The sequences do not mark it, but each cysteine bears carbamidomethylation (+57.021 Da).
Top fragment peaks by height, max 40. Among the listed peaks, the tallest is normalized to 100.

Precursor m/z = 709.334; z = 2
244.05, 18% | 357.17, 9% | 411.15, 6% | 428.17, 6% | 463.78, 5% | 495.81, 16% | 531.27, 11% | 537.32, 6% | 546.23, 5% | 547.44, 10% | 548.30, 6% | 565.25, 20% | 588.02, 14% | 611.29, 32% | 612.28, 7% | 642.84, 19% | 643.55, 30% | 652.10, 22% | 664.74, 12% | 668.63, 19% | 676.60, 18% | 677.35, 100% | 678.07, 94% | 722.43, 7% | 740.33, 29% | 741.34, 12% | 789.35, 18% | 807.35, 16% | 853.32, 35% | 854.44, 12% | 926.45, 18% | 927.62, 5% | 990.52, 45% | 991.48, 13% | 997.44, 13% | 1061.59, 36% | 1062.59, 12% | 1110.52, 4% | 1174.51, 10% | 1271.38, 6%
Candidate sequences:
1. DQIAHIESTM[+15.9949]EK (0.99)
Modified residues: oxidation on M10 | Backbone bonds with an ion: 8 of 11 | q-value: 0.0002 | Neutral mass: 1416.653 Da | Residues whose order the peaks leave open: S8-E11
Fragment annotation: 990.52 [y8] | 1061.59 [y9] | 853.32 [y7] | 611.29 [y5] | 740.33 [y6] | 652.10 [y11(2+)] | 565.25 [b5] | 642.84 [y11-18(2+)] | 244.05 [b2] | 789.35 [b7-18] | 495.81 [y8(2+)] | 807.35 [b7] | 588.02 [y10(2+)] | 991.48 [y8 M+1] | 1062.59 [y9 M+1] | 741.34 [y6 M+1] | 854.44 [y7 M+1] | 531.27 [y9(2+)] | 1174.51 [y10] | 357.17 [b3] | 612.28 [y5 M+1] | 722.43 [y6-18] | 537.32 [a5] | 428.17 [b4] | 411.15 [b4-17] | 1271.38 [b11]

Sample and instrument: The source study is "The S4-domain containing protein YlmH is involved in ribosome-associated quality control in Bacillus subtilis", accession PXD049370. The analysed material came from Bacillus subtilis subsp. subtilis str. 168. Recorded for this sample: strain: 168; material: cells; medium: LB; extract: anti-FLAG affinity pull-down, in-gel tryptic digest. The protease here was trypsin. Mass spectrometer used: Q Exactive Plus. The fragment scans are low resolution (about ±0.5 m/z).